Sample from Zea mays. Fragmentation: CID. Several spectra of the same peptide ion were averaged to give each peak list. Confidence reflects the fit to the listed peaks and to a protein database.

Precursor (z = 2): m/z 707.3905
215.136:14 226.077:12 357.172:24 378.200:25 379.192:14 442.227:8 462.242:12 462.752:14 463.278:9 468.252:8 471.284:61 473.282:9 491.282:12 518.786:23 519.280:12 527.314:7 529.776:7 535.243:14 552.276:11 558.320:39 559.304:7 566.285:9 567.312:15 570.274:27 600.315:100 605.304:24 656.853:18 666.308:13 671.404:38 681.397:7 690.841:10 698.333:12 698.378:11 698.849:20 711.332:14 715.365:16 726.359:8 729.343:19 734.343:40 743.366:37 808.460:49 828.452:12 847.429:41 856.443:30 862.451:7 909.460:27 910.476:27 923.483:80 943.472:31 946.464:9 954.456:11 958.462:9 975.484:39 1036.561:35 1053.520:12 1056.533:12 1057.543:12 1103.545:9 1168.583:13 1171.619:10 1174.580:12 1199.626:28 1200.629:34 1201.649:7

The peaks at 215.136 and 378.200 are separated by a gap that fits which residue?
A difference of 163.064 is observed; it matches tyrosine (Y), residue mass 163.063.

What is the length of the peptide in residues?
Its length is 12 residues.

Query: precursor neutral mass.
By the relation M = (m/z − 1.00728) × 2, M is 1412.766 Da.

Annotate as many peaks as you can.
b(2)+ 215.136
b(3)+ 378.200
y(8)++ 462.242
a(4)+ 463.278
y(4)+ 471.284
b(4)+ 491.282
y(9)++ 518.786
y(9)++ isotope 519.280
y(5)+ 558.320
y(10)++ 600.315
y(11)++ 656.853
y(6)+ 671.404
parent-H2O++ 698.378
a(6)+ 715.365
b(6)+ 743.366
y(7)+ 808.460
a(7)+ 828.452
b(7)+ 856.443
y(8)+ 923.483
b(8)+ 943.472
y(9)+ 1036.561
b(10)+ 1168.583
y(10)+ 1199.626
y(10)+ isotope 1200.629
y(10)+ 2nd isotope 1201.649

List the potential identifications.
TIYIDHLSPQVK
Estimated confidence: 99%

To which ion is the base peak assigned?
The peak at m/z 600.315 comes from y(10)++, that is, the last 10 residues (YIDHLSPQVK), charge 2+.

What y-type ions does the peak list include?
y4, y5, y6, y7, y8, y9, y10 and y11.

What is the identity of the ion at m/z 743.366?
The ion at m/z 743.366 is b(6)+, corresponding to the first 6 residues (TIYIDH), charge 1+.

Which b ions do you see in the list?
b2, b3, b4, b6, b7, b8 and b10.